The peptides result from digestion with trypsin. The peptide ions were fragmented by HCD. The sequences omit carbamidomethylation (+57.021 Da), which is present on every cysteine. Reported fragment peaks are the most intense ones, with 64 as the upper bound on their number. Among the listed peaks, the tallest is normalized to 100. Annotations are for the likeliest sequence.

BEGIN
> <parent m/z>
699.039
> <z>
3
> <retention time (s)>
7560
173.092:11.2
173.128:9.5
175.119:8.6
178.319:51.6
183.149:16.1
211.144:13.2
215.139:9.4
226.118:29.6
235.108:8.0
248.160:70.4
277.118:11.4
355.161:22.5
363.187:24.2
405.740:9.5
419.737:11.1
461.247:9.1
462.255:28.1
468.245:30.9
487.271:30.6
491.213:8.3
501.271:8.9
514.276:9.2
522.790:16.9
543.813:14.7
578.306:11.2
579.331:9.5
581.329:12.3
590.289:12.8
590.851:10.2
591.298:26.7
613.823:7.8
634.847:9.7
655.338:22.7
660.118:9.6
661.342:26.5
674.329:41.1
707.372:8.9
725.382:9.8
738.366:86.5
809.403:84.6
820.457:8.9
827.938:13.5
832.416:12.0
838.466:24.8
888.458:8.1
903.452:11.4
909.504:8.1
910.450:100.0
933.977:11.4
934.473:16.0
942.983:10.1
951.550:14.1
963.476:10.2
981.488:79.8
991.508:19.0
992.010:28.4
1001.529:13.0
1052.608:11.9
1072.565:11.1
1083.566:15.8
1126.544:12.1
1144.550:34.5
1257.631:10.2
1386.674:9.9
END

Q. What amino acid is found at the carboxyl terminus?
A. K = lysine.

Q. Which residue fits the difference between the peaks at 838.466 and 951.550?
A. The step is 113.084; leucine or isoleucine (L/I) has residue mass 113.084 and matches it.

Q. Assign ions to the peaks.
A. 248.160 -> y2 +TK, 363.187 -> y3 +D, 462.255 -> y4 +V, 591.298 -> y5 +E, 738.366 -> y6 +F, 809.403 -> y7 +A, 910.450 -> y8 +T, 981.488 -> y9 +A, 1144.550 -> y10 +Y, 1257.631 -> y11 +L, 1386.674 -> y12 +E, 942.983 -> y16++, 991.508 -> y17++ +P, 661.342 -> y17+++, 211.144 -> b2 +IP, 468.245 -> b4 +QE, 581.329 -> b5 +L, 838.466 -> b7 +KE, 419.737 -> b7++, 951.550 -> b8 +L, 173.092 -> y3-H2O++, 963.476 -> y9-H2O, 1126.544 -> y10-H2O, 933.977 -> y16-H2O++, 934.473 -> y16-NH3++, 820.457 -> b7-H2O, 634.847 -> b11-H2O++, 183.149 -> a2, 226.118 -> internal PQ, 235.108 -> internal YA, 277.118 -> internal FE, 355.161 -> internal PQE, 491.213 -> internal FEVD, 725.382 -> internal PQELKE, 992.010 -> y17++ 13C

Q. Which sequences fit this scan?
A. IPQELKELYATAFEVDTK
Probability correct: 0.99